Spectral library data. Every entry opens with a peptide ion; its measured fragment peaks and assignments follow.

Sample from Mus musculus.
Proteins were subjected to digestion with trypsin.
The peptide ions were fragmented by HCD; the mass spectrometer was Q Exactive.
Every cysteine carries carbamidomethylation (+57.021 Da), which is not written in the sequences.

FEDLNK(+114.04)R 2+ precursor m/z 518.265
[72.081, 0.04]; [74.061, 0.03]; [84.045, 0.03] <imm. E-18>; [84.081, 0.17]; [86.097, 0.10] <imm. L/I>; [87.056, 0.05] <imm. N>
[102.055, 0.07] <imm. E>; [110.072, 0.02]; [115.050, 0.04]; [120.081, 1.00] <imm. F>; [129.102, 0.06]; [130.086, 0.01]
[136.076, 0.04]; [147.113, 0.02]; [159.076, 0.01]; [175.119, 0.11] <y1>; [185.091, 0.02]; [186.091, 0.05]
[201.123, 0.02]; [204.081, 0.01]; [204.100, 0.01]; [213.088, 0.01]; [223.109, 0.01]; [245.078, 0.01] <int(ED)>
[249.123, 0.52] <a2>; [277.118, 0.18] <b2>; [299.061, 0.03]; [303.112, 0.01]; [322.694, 0.01] <y4^2>; [333.176, 0.02]
[375.233, 0.02]; [389.250, 0.02]; [392.145, 0.11] <b3>; [407.213, 0.01]; [411.232, 0.01]; [417.257, 0.05] <y2>
[435.727, 0.02] <y6-18^2>; [439.744, 0.01]; [461.243, 0.04]; [461.752, 0.01]; [489.754, 0.02]; [490.267, 0.02]
[497.255, 0.01]; [500.259, 0.04]; [500.751, 0.01]; [514.275, 0.02] <y3-17>; [522.307, 0.05]; [531.299, 0.17] <y3>
[573.375, 0.01]; [644.383, 0.17] <y4>; [645.378, 0.01]; [702.385, 0.03]; [731.611, 0.02]; [742.384, 0.01] <y5-17>
[759.411, 0.61] <y5>; [870.444, 0.02] <y6-18>; [871.413, 0.01]; [888.453, 0.17] <y6>
How sure: 99%